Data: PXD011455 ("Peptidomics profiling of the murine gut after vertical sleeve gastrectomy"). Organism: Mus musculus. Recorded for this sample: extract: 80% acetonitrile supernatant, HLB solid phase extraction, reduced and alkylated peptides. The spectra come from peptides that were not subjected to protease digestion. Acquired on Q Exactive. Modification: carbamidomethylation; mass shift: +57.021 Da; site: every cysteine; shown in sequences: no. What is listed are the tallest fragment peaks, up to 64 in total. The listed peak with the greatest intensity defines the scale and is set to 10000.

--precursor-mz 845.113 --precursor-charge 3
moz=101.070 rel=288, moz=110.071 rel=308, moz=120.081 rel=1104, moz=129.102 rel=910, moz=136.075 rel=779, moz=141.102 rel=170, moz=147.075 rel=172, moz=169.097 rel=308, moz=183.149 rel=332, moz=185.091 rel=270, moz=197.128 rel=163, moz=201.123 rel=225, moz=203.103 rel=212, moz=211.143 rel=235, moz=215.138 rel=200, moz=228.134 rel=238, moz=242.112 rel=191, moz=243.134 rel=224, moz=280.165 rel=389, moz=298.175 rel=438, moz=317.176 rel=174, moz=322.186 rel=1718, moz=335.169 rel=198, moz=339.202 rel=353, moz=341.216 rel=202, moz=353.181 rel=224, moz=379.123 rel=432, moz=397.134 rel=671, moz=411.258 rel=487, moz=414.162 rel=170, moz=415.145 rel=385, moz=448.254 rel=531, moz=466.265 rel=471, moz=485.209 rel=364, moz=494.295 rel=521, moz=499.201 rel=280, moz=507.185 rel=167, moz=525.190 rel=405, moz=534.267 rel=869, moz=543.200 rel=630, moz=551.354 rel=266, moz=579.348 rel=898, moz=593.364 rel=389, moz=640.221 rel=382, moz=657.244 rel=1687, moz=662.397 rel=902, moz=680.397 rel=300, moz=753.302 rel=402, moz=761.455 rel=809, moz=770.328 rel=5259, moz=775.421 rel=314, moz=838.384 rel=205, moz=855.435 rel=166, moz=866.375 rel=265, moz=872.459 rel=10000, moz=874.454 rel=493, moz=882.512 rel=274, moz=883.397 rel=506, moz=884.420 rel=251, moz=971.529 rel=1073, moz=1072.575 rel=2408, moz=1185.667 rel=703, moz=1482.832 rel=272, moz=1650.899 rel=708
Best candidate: (pyro)-QDSTQNLIPAPSLLTVPLQPDFR
Estimated probability: 0.99
Calculated mass: 2532.3224 Da; Bond coverage: 12 of 22; Order not fixed by the main ion series: Q1-T4, P9-A10, P11-L13, P17-Q19, P20-D21, F22-R23
Assignments: 101.070 -> imm Q | 120.081 -> imm F | 141.102 -> int PA-CO | 169.097 -> int PA | 183.149 -> int IP-CO | 185.091 -> int PS | 197.128 -> int VP | 201.123 -> int SL | 211.143 -> int IP | 215.138 -> int LT | 228.134 -> int NL | 280.165 -> int PSL-H2O | 298.175 -> int PSL | 322.186 -> y(2) | 339.202 -> int PLQ | 341.216 -> int NLI | 353.181 -> int PAPS | 397.134 -> b(4)-H2O | 411.258 -> int PSLL | 415.145 -> b(4) | 466.265 -> int PAPSL | 525.190 -> b(5)-H2O | 534.267 -> y(4) | 543.200 -> b(5) | 579.348 -> int PAPSLL | 640.221 -> b(6)-NH3 | 657.244 -> b(6) | 753.302 -> b(7)-NH3 | 770.328 -> b(7) | 855.435 -> y(7)-NH3 | 866.375 -> b(8)-NH3 | 872.459 -> y(7) | 882.512 -> y(16)^2 | 971.529 -> y(8) | 1072.575 -> y(9) | 1185.667 -> y(10) | 1482.832 -> y(13) | 1650.899 -> y(15)